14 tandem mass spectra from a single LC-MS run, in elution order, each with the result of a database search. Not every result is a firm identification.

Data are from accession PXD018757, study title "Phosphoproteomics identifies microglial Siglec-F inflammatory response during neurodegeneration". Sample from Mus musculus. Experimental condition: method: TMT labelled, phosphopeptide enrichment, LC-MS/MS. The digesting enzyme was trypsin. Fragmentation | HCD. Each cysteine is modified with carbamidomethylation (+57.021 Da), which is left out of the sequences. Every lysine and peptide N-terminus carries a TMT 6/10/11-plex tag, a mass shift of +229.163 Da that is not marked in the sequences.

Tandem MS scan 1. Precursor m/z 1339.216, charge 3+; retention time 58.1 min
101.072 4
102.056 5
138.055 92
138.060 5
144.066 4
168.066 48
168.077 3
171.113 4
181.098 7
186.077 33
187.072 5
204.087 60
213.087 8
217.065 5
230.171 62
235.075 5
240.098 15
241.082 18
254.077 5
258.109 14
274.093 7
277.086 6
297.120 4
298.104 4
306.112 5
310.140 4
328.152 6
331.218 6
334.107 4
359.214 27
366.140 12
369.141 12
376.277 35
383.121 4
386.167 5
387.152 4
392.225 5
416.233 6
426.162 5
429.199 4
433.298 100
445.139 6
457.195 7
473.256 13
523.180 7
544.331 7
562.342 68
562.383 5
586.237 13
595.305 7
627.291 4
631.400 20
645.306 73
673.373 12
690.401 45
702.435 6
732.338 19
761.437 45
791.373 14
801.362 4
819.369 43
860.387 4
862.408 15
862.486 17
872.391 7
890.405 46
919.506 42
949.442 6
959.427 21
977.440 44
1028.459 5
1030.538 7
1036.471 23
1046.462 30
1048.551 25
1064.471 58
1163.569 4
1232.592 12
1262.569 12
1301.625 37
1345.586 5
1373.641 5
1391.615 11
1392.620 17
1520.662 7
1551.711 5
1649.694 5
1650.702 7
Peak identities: {"immonium Q": 101.07, "immonium E": 102.06, "int. GE": 187.07, "int. M(+15.99)S-H2O": 217.07, "tag ion": 230.17, "int. M(+15.99)S": 235.08, "int. EQ-H2O": 240.10, "int. EQ": 258.11, "int. EM(+15.99)": 277.09, "int. M(+15.99)SA": 306.11, "int. PTE-H2O": 310.14, "int. PTE": 328.15, "a1+": 331.22, "int. GEM(+15.99)": 334.11, "b1+": 359.21, "int. EEQ-H2O": 369.14, "y1+": 376.28, "int. QEQ": 386.17, "int. EEQ": 387.15, "b2+": 416.23, "y2+": 433.30, "int. PTEE": 457.20, "b3+": 473.26, "y3-H2O+": 544.33, "y3+": 562.34, "int. PTEEE": 586.24, "b5-H2O+": 627.29, "b5+": 645.31, "y4-NH3+": 673.37, "y4+": 690.40, "b6+": 732.34, "y5+": 761.44, "a7+": 791.37, "b7-H2O+": 801.36, "b7+": 819.37, "a8+": 862.41, "y6+": 862.49, "b8-H2O+": 872.39, "b8+": 890.41, "y7+": 919.51, "a9+": 949.44, "b9-H2O+": 959.43, "b9+": 977.44, "y8-H2O+": 1030.54, "a10+": 1036.47, "b10-H2O+": 1046.46, "y8+": 1048.55, "b10+": 1064.47, "y9+": 1163.57, "y10-H3PO4+": 1232.59, "b12+": 1262.57, "b13+": 1391.62, "y11-H3PO4+": 1392.62, "b14+": 1520.66, "b15+": 1649.69, "b15+ M+1": 1650.70}
Rank 1: EGGGDSSASSPTEEEQEQGEM(+15.99)SACS(+79.97)DEGTAQEGK, near certain

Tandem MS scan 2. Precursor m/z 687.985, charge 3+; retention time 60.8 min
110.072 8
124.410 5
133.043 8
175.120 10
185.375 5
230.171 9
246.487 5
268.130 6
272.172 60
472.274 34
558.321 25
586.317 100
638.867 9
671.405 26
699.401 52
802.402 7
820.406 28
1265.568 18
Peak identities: {"immonium H": 110.07, "immonium C(cam)": 133.04, "y1+": 175.12, "tag ion": 230.17, "y2+": 272.17, "b3+": 472.27, "a4+": 558.32, "b4+": 586.32, "a5+": 671.41, "b5+": 699.40, "y8-H3PO4+": 820.41, "y12-H3PO4+": 1265.57}
Rank 1: GGQNLPTSCPASHSS(+79.97)PR, likely; GGQNLPTSCPAS(+79.97)HSSPR, long shot; GGQNLPTSCPASHS(+79.97)SPR, long shot
The site of the modification is ambiguous.

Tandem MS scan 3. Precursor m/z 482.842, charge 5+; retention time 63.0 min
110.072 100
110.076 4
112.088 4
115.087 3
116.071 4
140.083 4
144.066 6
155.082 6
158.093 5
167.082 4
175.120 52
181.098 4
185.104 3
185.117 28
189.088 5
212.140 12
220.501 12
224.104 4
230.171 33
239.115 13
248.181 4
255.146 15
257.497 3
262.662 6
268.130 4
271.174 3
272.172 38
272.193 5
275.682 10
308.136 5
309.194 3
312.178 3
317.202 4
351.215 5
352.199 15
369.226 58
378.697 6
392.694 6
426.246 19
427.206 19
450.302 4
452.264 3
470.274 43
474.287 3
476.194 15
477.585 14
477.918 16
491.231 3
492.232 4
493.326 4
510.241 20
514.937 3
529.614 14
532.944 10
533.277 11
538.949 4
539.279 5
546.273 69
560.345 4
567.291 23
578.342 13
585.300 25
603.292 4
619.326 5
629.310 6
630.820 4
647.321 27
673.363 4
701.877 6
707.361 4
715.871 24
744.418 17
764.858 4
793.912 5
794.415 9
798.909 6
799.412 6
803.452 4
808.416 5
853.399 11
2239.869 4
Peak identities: {"immonium H": 110.07, "immonium R-NH3": 112.09, "int. GP": 155.08, "y1-NH3+": 158.09, "y1+": 175.12, "y3++": 185.12, "tag ion": 230.17, "int. TH": 239.12, "y2-NH3+": 255.15, "y2+": 272.17, "b1+": 317.20, "y3-H2O+": 351.22, "y3-NH3+": 352.20, "y3+": 369.23, "b6++": 392.69, "b7-H3PO4++": 427.21, "y4-H2O+": 452.26, "y4+": 470.27, "b7++": 476.19, "b12+++": 491.23, "b13+++": 510.24, "b4+": 546.27, "y5-H2O+": 567.29, "int. PPRGLG": 578.34, "y5+": 585.30, "a5+": 619.33, "b5-H2O+": 629.31, "b11-H3PO4++": 630.82, "b5+": 647.32, "y13-NH3++": 673.36, "b13-H3PO4++": 715.87, "b13++": 764.86, "b7-H3PO4+": 853.40}
Rank 1: SGGDTHS(+79.97)PPRGLGPSIDTPPR, near certain

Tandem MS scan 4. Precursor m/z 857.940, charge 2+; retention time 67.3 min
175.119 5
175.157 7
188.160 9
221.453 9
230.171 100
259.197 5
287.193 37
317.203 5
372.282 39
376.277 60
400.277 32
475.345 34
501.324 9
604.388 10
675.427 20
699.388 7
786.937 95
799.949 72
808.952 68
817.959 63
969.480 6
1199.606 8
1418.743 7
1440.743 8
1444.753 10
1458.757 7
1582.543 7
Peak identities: {"tag ion": 230.17, "a1+": 259.20, "b1+": 287.19, "a2+": 372.28, "y1+": 376.28, "b2+": 400.28, "y2+": 475.35, "b3+": 501.32, "y3+": 604.39, "y4+": 675.43, "b5-H3PO4+": 699.39, "parent-H3PO4++": 808.95}
Rank 1: GITS(+79.97)ENEAEVK, very likely

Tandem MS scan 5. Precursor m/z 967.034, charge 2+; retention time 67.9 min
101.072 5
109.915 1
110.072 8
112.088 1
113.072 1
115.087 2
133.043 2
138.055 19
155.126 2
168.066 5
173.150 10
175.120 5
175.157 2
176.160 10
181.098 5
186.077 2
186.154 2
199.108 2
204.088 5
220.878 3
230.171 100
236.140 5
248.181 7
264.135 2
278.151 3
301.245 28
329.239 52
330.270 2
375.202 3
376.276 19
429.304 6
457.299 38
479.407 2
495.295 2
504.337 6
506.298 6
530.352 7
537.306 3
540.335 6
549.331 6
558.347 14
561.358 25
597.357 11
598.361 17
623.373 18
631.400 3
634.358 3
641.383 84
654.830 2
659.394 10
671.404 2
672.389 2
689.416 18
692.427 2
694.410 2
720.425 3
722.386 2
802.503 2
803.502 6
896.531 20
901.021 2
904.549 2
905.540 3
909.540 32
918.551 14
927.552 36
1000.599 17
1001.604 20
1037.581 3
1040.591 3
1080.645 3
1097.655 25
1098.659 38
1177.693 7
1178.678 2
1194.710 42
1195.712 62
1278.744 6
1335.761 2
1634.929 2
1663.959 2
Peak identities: {"immonium Q": 101.07, "int. PT-H2O": 181.10, "int. PT": 199.11, "tag ion": 230.17, "a1+": 301.25, "b1+": 329.24, "y1+": 376.28, "a2+": 429.30, "b2+": 457.30, "y2+": 504.34, "int. PPPTI": 506.30, "a3+": 530.35, "int. PPTIQ": 537.31, "b3-H2O+": 540.34, "y8++": 549.33, "b3+": 558.35, "y3+": 561.36, "int. PPPTIQ": 634.36, "b4-H3PO4+": 641.38, "y4-H2O+": 671.40, "y4-NH3+": 672.39, "y4+": 689.42, "y5+": 802.50, "y7+": 1000.60, "y7+ M+1": 1001.60, "y8+": 1097.66, "y9-NH3+": 1177.69, "y9+": 1194.71}
Rank 1: VQTT(+79.97)PPPTIQGQK, near certain

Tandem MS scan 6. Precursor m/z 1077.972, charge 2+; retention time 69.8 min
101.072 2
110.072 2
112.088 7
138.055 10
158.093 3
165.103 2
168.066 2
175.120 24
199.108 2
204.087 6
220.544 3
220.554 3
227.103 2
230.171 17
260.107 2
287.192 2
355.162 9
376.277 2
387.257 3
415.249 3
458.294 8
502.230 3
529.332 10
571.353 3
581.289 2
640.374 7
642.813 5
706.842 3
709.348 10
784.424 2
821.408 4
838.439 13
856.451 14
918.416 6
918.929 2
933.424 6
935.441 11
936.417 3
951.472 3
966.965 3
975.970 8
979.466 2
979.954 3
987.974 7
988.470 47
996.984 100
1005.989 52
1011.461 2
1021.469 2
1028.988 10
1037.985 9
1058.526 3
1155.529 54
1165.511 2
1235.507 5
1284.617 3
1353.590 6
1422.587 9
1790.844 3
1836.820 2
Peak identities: {"immonium Q": 101.07, "immonium R-NH3": 112.09, "y1-NH3+": 158.09, "y1+": 175.12, "tag ion": 230.17, "b1+": 287.19, "int. PEQ": 355.16, "a2+": 387.26, "b2+": 415.25, "int. PEQF": 502.23, "b3+": 571.35, "y4+": 581.29, "b4-H3PO4+": 640.37, "y5+": 709.35, "y7-NH3+": 918.42, "y7+": 935.44, "b6-CH4SO+": 936.42, "parent-H3PO4++": 1028.99, "y9+": 1155.53, "y11-CH4SO+": 1353.59}
Rank 1: GQRS(+79.97)M(+15.99)DGYPEQFCVR, near certain

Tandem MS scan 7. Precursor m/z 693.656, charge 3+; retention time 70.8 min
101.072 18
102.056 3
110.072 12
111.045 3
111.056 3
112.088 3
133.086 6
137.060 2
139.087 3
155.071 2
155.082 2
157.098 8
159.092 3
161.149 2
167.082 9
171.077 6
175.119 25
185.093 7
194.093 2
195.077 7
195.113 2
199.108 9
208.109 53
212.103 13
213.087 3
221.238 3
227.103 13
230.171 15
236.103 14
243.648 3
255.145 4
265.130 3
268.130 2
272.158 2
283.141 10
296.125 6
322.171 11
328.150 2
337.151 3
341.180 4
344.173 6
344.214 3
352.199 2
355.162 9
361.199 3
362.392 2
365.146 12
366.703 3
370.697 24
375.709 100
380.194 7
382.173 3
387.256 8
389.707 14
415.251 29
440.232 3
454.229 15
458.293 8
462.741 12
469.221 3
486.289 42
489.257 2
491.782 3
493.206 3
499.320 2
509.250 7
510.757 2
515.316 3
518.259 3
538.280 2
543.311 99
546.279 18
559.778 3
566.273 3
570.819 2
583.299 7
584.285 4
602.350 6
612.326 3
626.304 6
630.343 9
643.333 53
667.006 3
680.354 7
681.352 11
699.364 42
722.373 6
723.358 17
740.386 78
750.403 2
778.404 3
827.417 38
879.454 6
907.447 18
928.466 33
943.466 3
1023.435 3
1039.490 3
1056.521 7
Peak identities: {"immonium Q": 101.07, "immonium E": 102.06, "immonium R-NH3": 112.09, "int. PG": 155.08, "int. SP-CO": 157.10, "immonium W": 159.09, "int. SP-H2O": 167.08, "y1+": 175.12, "int. SP": 185.09, "int. PP": 195.11, "int. PE-CO": 199.11, "y3-NH3++": 208.11, "int. PGG": 212.10, "int. PE": 227.10, "tag ion": 230.17, "y5-NH3++": 265.13, "int. PGGA": 283.14, "y6++": 322.17, "int. PEQ-H2O": 337.15, "y2-NH3+": 344.17, "b2+": 344.21, "int. PEQ": 355.16, "y2+": 361.20, "y7++": 370.70, "int. PPGGA": 380.19, "a3+": 387.26, "b3+": 415.25, "a4+": 458.29, "int. PGGAW": 469.22, "b4+": 486.29, "y4+": 489.26, "a5+": 515.32, "b5+": 543.31, "y5+": 546.28, "int. PPGGAW": 566.27, "y11-H2O++": 584.29, "a6+": 602.35, "b6-H2O+": 612.33, "y6-NH3+": 626.30, "b6+": 630.34, "y6+": 643.33, "b7-H3PO4+": 699.36, "y7-NH3+": 723.36, "y7+": 740.39, "y8+": 827.42, "y9+": 928.47, "b9+": 1023.44, "y10-NH3+": 1039.49, "y10+": 1056.52}
Rank 1: GGAAGSS(+79.97)PEQTSPPGGAWR, near certain

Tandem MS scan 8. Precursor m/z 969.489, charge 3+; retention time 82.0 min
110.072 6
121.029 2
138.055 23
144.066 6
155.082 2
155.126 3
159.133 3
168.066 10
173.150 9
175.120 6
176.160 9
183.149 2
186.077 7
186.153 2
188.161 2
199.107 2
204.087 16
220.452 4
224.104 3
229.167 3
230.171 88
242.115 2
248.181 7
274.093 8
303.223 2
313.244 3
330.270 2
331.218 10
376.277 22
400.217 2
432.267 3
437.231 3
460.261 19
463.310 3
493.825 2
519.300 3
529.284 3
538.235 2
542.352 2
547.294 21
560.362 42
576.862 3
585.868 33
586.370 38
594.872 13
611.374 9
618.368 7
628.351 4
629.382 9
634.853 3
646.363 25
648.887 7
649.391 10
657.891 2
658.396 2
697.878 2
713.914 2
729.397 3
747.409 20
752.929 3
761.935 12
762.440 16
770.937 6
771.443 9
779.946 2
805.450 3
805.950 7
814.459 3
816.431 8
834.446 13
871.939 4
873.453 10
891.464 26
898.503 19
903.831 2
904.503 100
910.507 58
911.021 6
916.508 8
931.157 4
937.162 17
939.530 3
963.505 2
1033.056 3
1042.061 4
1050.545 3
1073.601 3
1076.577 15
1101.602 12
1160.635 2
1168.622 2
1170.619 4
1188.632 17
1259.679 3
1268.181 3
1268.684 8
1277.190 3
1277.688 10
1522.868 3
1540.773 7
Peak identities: {"int. SGP-H2O": 224.10, "tag ion": 230.17, "int. SGP": 242.12, "a1+": 303.22, "b1+": 331.22, "y1+": 376.28, "a2+": 432.27, "b2+": 460.26, "y2+": 463.31, "y5-H3PO4++": 493.83, "a3+": 519.30, "b3-H2O+": 529.28, "y3-H2O+": 542.35, "b3+": 547.29, "y3+": 560.36, "y7-H3PO4++": 585.87, "y7-H3PO4++ M+1": 586.37, "a4+": 618.37, "b4-H2O+": 628.35, "y4-H3PO4+": 629.38, "y7++": 634.85, "b4+": 646.36, "y9-H3PO4++": 697.88, "b5-H2O+": 729.40, "b5+": 747.41, "b6-H2O+": 816.43, "b6+": 834.45, "b7-H2O+": 873.45, "b7+": 891.46, "a9+": 1073.60, "b9+": 1101.60, "a10+": 1160.64, "b10-H2O+": 1170.62, "b10+": 1188.63, "b14-H3PO4+": 1540.77}
Rank 1: TESVTSGPLSPEGS(+79.97)PSKS(+79.97)PSK, very likely; TESVTSGPLS(+79.97)PEGSPSKS(+79.97)PSK, long shot
The site of the modification is ambiguous.

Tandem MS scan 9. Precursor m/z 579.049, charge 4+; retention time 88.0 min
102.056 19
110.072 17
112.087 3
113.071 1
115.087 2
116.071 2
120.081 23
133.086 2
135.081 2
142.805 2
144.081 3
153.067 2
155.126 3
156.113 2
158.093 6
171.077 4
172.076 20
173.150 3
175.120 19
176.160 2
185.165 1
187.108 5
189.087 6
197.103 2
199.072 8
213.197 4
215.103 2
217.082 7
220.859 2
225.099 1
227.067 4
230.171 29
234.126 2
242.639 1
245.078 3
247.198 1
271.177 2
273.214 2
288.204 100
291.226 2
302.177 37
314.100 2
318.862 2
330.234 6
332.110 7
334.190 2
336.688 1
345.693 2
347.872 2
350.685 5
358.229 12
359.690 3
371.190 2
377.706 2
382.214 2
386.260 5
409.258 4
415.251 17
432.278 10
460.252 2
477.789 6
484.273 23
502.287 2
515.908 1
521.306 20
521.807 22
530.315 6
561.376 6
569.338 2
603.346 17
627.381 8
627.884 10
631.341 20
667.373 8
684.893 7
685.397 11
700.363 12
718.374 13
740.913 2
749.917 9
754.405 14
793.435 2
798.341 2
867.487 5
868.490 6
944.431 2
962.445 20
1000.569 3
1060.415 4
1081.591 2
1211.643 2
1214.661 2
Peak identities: {"immonium E": 102.06, "immonium H": 110.07, "immonium R-NH3": 112.09, "immonium F": 120.08, "y1-NH3+": 158.09, "y1+": 175.12, "int. DV-CO": 187.11, "int. SE-CO": 189.09, "int. SH-CO": 197.10, "int. SE-H2O": 199.07, "int. DV": 215.10, "int. SE": 217.08, "int. SH": 225.10, "int. ED-H2O": 227.07, "tag ion": 230.17, "int. ED": 245.08, "y2-NH3+": 271.18, "y2+": 288.20, "int. SED-H2O": 314.10, "y6+++": 318.86, "a1+": 330.23, "int. SED": 332.11, "y7+++": 347.87, "b1+": 358.23, "y5++": 409.26, "b2+": 415.25, "y4+": 460.25, "y6++": 477.79, "b3-H3PO4+": 484.27, "y7++": 521.31, "y7++ M+1": 521.81, "int. KGD": 530.32, "y8-NH3++": 569.34, "y9++": 627.38, "y9++ M+1": 627.88, "b4-H3PO4+": 631.34, "int. HKGD": 667.37, "y10++": 684.89, "y10++ M+1": 685.40, "b5-H3PO4+": 718.37, "b5-H2O+": 798.34, "b7-H3PO4+": 962.45, "b7+": 1060.42}
Rank 1: QGS(+79.97)FSEDVISHKGDLR, very likely; QGSFS(+79.97)EDVISHKGDLR, long shot
The site of the modification is ambiguous.

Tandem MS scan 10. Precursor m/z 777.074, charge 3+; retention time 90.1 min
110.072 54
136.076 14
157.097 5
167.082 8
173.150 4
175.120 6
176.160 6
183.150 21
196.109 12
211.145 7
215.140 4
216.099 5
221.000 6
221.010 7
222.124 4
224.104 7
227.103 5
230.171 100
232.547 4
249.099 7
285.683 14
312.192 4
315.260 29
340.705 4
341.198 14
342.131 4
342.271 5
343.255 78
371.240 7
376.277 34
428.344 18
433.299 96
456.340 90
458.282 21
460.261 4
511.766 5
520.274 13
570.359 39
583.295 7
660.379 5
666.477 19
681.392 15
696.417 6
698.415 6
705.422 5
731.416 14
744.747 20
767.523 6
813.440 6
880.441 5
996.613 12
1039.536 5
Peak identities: {"immonium H": 110.07, "int. IP-CO": 183.15, "int. IP": 211.15, "int. IT": 215.14, "int. TGG": 216.10, "int. PE": 227.10, "tag ion": 230.17, "y3++": 285.68, "int. PIT": 312.19, "a1+": 315.26, "y4-NH3++": 341.20, "int. PED": 342.13, "b1+": 343.26, "y1+": 376.28, "a2+": 428.34, "y2+": 433.30, "b2+": 456.34, "y7-NH3++": 511.77, "y7++": 520.27, "y3+": 570.36, "y9-H3PO4++": 583.30, "b4+": 666.48, "y4-NH3+": 681.39, "y4+": 698.42, "b5+": 767.52, "y5+": 813.44, "y7+": 1039.54}
Rank 1: LIPITGGNAGS(+79.97)PEDQHGK, near certain

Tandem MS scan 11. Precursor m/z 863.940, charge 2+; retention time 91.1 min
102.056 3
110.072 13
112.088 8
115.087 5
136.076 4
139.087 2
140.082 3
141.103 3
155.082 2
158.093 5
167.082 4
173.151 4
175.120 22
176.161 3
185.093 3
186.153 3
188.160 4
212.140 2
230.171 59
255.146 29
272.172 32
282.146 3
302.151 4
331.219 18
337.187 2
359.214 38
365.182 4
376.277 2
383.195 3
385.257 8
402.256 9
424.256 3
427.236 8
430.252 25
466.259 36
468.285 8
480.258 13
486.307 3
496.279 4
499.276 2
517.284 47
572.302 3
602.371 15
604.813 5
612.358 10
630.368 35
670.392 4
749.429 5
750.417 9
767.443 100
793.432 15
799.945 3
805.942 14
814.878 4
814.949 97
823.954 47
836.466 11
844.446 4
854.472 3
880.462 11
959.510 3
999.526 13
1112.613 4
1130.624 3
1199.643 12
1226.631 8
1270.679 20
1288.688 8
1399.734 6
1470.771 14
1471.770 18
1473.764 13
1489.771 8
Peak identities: {"immonium E": 102.06, "immonium R-NH3": 112.09, "immonium Y": 136.08, "y1-NH3+": 158.09, "int. PS-H2O": 167.08, "y1+": 175.12, "int. PS": 185.09, "tag ion": 230.17, "y2-NH3+": 255.15, "y2+": 272.17, "int. PPS": 282.15, "a1+": 331.22, "b1+": 359.21, "int. PPST": 383.20, "y3+": 385.26, "a2+": 402.26, "b2+": 430.25, "y4+": 486.31, "int. PPSTL": 496.28, "b3-H2O+": 499.28, "b3+": 517.28, "a4+": 602.37, "b4-H2O+": 612.36, "b4+": 630.37, "y6+": 670.39, "y7-H2O+": 749.43, "y7-NH3+": 750.42, "y7+": 767.44, "b5+": 793.43, "parent-H3PO4++": 814.95, "y8-H3PO4+": 836.47, "b7-H3PO4+": 959.51, "y9-H3PO4+": 999.53, "y10-H3PO4+": 1112.61, "y11-H3PO4+": 1199.64, "y12-H3PO4+": 1270.68}
Rank 1: EASLYS(+79.97)PPSTLPR, near certain

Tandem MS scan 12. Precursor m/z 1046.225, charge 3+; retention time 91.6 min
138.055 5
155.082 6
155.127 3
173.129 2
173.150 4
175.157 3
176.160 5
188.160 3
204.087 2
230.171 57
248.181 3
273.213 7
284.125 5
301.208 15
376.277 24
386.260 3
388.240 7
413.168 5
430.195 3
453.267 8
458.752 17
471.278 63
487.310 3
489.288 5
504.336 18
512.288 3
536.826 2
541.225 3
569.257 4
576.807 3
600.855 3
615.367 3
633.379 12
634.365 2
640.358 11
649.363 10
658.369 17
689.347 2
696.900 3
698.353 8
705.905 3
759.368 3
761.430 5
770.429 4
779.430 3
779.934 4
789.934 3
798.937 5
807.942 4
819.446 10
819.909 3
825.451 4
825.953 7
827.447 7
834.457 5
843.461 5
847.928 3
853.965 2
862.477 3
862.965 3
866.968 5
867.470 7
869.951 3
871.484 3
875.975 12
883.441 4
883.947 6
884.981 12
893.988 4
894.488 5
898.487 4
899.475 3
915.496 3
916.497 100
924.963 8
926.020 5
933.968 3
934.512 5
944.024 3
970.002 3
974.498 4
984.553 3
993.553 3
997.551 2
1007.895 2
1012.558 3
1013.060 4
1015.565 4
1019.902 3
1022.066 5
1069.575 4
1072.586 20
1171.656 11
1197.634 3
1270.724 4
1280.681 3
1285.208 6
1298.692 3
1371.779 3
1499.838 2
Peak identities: {"int. PG": 155.08, "tag ion": 230.17, "a1+": 273.21, "int. PGE": 284.13, "b1+": 301.21, "y1+": 376.28, "b2+": 388.24, "int. PGEE": 413.17, "y6++": 458.75, "b3-H3PO4+": 471.28, "y2-NH3+": 487.31, "y2+": 504.34, "b5++": 512.29, "int. PGEEQ": 541.23, "b3+": 569.26, "b6++": 576.81, "y3-H2O+": 615.37, "y3+": 633.38, "b8-H3PO4++": 649.36, "b8-H2O++": 689.35, "b8++": 698.35, "b9-H3PO4++": 705.91, "b10-H3PO4++": 770.43, "b11-H3PO4++": 798.94, "y5+": 819.45, "int. PKEQD": 827.45, "b12-H3PO4++": 834.46, "b11++": 847.93, "y15-H2O++": 862.48, "y15-NH3++": 862.97, "y15++": 871.48, "b12++": 883.44, "b12++ M+1": 883.95, "b13-H3PO4++": 884.98, "y6-H2O+": 898.49, "y6-NH3+": 899.48, "y6+": 916.50, "b13-H2O++": 924.96, "b13++": 933.97, "b14-H3PO4++": 934.51, "b14-H2O++": 974.50, "y7-H2O+": 997.55, "b16-H3PO4++": 1012.56, "b16-H3PO4++ M+1": 1013.06, "y7+": 1015.57, "y8+": 1072.59, "y9+": 1171.66, "y10+": 1270.72, "b7+": 1280.68, "y11+": 1371.78, "y13+": 1499.84}
Rank 1: AST(+79.97)PKEQDLEGATVVGVPGEEQK, near certain

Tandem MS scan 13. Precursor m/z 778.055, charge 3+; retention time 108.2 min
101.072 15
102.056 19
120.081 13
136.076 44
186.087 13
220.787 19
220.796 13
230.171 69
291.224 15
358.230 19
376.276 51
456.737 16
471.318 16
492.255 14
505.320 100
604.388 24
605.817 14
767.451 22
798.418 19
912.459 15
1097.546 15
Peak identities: {"immonium Q": 101.07, "immonium E": 102.06, "immonium Y": 136.08, "int. NA": 186.09, "tag ion": 230.17, "b1+": 358.23, "y1+": 376.28, "b2+": 471.32, "y2+": 505.32, "y3+": 604.39, "y4+": 767.45, "b5-H3PO4+": 798.42, "b6-H3PO4+": 912.46, "b8-H3PO4+": 1097.55}
Rank 1: QLS(+79.97)EENANLQEYVEK, near certain

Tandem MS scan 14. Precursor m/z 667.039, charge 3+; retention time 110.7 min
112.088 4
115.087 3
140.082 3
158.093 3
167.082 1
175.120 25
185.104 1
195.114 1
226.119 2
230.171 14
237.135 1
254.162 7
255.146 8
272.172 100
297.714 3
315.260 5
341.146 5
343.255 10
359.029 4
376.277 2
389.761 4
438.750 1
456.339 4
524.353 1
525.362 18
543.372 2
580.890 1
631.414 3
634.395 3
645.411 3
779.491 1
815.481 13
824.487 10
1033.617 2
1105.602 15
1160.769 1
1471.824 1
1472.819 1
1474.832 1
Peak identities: {"immonium R-NH3": 112.09, "y1-NH3+": 158.09, "y1+": 175.12, "int. PAG": 226.12, "tag ion": 230.17, "y2-H2O+": 254.16, "y2-NH3+": 255.15, "y2+": 272.17, "a1+": 315.26, "int. PAGD": 341.15, "b1+": 343.26, "b5-H3PO4++": 389.76, "b5++": 438.75, "b2+": 456.34, "b3-H3PO4+": 525.36, "b10-H3PO4++": 645.41, "b14-H3PO4++": 815.48, "y11-H2O+": 1105.60}
Rank 1: LLS(+79.97)PRPSLLTPAGDPR, toss-up; LLSPRPSLLT(+79.97)PAGDPR, long shot; LLSPRPS(+79.97)LLTPAGDPR, long shot
The site of the modification is ambiguous.